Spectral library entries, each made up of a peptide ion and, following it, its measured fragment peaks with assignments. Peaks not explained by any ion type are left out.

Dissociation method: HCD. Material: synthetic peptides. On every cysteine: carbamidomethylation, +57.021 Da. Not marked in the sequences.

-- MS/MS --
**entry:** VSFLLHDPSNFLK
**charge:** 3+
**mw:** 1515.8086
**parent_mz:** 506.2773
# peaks
110.072=2 "H immonium",
120.081=10 "F immonium",
129.103=2 "y1-H2O",
130.087=2 "y1-NH3",
147.113=5 "y1",
159.113=19 "a2",
187.108=18 "b2",
207.113=2 "int. SF-CO",
235.108=5 "int. SF",
251.150=2 "int. LH",
253.093=3 "int. HD",
260.197=3 "y2",
261.160=5 "y4++",
316.166=3 "b3-H2O",
348.192=9 "int. SFL",
353.200=2 "y6++",
366.177=2 "int. LHD",
407.267=1 "y3",
444.242=2 "y11+++",
461.276=2 "int. SFLL",
479.244=18 "y8++",
511.305=2 "int. FLLH",
535.786=18 "y9++",
592.328=16 "y10++",
608.338=1 "y5",
656.863=1 "y11-H2O++",
657.352=1 "y11-NH3++",
665.862=62 "y11++",
700.373=7 "y12-H2O++",
705.393=24 "y6",
709.377=100 "y12++",
820.421=11 "y7",
957.479=11 "y8",
1070.563=3 "y9"
Estimated probability: 0.99

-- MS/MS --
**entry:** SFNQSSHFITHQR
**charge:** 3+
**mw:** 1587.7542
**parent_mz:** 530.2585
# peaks
110.071=3 "H immonium",
120.081=16 "F immonium",
175.119=5 "y1",
207.113=100 "a2",
220.622=1 "y3++",
225.098=2 "int. SH",
235.108=13 "b2",
243.109=7 "int. NQ",
262.118=2 "int. FN",
271.146=1 "y4++",
303.177=5 "y2",
312.130=3 "int. SSH",
330.140=1 "int. NQS",
349.149=2 "b3",
401.221=2 "y6++",
440.237=8 "y3",
452.225=1 "y11+++",
459.198=2 "b4-H2O",
469.752=10 "y7++",
501.250=2 "y12+++",
513.268=7 "y8++",
524.259=1 "p-H2O+++",
524.586=1 "p-NH3+++",
541.284=21 "y4",
547.778=2 "y9-H2O++",
556.783=20 "y9++",
611.807=9 "y10-H2O++",
612.302=19 "y10-NH3++",
620.813=10 "y10++",
654.368=15 "y5",
668.830=4 "y11-H2O++",
669.322=23 "y11-NH3++",
677.834=65 "y11++",
742.856=3 "y12-NH3++",
751.368=3 "y12++",
801.437=15 "y6",
938.496=4 "y7",
1025.531=4 "y8",
1112.560=6 "y9"
Estimated probability: 0.99

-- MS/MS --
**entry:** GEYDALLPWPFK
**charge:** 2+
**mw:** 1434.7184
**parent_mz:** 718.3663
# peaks
120.080=4 "F immonium",
129.102=5 "y1-H2O",
136.076=44 "Y immonium",
147.113=11 "y1",
159.077=16 "a2",
159.091=3 "W immonium",
185.128=3 "int. AL",
187.071=26 "b2",
217.134=4 "int. PF-CO",
245.127=7 "int. PF",
251.103=3 "int. YD-CO",
256.142=3 "int. PW-CO",
279.097=17 "int. YD",
284.137=9 "int. PW",
294.180=9 "y2",
298.213=3 "int. ALL",
300.154=9 "int. DAL",
350.133=22 "b3",
373.223=5 "y3-H2O",
391.234=100 "y3",
397.221=3 "int. LPW",
413.239=3 "int. DALL",
463.216=7 "int. YDAL",
465.161=6 "b4",
518.192=3 "b5-H2O",
536.195=8 "b5",
577.315=16 "y4",
649.281=8 "b6",
674.365=79 "y5",
709.861=3 "p-NH3++",
734.373=3 "a7",
744.344=3 "b7-H2O",
762.362=3 "b7",
787.448=36 "y6",
900.539=21 "y7",
971.573=20 "y8",
1086.598=20 "y9",
1249.647=8 "y10"
Estimated probability: 0.99